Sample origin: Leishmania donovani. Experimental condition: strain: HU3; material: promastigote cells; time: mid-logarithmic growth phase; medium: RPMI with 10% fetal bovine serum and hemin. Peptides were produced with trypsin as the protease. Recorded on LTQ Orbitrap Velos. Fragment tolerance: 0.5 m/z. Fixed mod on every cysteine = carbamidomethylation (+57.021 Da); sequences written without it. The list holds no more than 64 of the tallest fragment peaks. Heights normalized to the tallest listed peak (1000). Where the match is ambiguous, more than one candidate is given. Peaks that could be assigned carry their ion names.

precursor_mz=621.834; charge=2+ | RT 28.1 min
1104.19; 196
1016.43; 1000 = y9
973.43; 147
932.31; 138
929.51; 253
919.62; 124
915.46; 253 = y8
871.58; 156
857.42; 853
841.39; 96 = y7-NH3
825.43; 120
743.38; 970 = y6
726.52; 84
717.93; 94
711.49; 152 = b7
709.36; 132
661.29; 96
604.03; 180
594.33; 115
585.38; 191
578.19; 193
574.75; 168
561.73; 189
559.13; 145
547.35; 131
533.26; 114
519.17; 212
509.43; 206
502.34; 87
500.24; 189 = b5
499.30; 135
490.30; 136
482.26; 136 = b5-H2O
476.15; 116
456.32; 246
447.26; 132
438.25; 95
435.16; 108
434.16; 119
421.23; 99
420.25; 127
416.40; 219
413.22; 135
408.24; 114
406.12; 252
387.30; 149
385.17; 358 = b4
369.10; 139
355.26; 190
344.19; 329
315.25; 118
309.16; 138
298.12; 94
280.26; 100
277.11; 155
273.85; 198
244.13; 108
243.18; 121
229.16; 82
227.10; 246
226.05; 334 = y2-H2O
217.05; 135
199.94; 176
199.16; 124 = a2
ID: IITGDPNCKPK 99%
Modifications: only the fixed ones | Molecular formula: C53H91N15O17S | Backbone bonds with an ion: 5 of 10 | Order taken from the database: P6-N7, C8-K11